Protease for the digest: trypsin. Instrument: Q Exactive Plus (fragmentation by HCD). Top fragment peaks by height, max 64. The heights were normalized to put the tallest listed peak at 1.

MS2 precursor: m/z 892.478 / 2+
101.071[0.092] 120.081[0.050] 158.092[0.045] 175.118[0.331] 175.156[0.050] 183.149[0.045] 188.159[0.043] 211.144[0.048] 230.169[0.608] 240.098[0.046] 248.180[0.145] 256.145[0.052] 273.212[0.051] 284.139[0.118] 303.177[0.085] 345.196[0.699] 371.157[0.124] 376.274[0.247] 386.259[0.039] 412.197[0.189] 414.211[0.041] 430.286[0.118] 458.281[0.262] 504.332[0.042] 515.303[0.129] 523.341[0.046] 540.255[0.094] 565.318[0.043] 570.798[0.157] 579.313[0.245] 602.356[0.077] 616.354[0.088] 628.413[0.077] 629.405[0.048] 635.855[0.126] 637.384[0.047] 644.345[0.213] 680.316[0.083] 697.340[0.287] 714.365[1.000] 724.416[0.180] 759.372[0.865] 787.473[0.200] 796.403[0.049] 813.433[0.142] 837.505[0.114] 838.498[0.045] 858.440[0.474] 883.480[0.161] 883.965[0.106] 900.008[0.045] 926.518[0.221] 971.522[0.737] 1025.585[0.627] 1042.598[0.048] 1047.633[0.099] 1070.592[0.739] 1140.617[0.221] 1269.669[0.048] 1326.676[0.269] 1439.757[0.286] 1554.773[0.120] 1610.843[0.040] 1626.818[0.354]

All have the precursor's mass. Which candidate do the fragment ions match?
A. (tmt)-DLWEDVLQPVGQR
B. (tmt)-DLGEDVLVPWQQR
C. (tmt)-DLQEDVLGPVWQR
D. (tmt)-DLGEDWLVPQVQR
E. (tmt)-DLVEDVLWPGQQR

B
b and y ions matched: 8 for A, 18 for B, 6 for C, 12 for D and 6 for E.

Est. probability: 99%
Peak annotations: Q immonium (101.071) | y_1-17 (158.092) | y_1 (175.118) | whole tag (230.169) | PW-28 internal (256.145) | PW internal (284.139) | y_2 (303.177) | b_1 (345.196) | PWQ internal (412.197) | y_3-17 (414.211) | a_2 (430.286) | b_2 (458.281) | b_3 (515.303) | PWQQ internal (540.255) | b_4 (644.345) | y_5-17 (697.340) | y_5 (714.365) | b_5 (759.372) | y_6-17 (796.403) | y_6 (813.433) | b_6 (858.440) | p-18(2+) (883.480) | p-17(2+) (883.965) | y_7 (926.518) | b_7 (971.522) | y_8 (1025.585) | a_8 (1042.598) | b_8 (1070.592) | y_9 (1140.617) | y_10 (1269.669) | y_11 (1326.676) | y_12 (1439.757)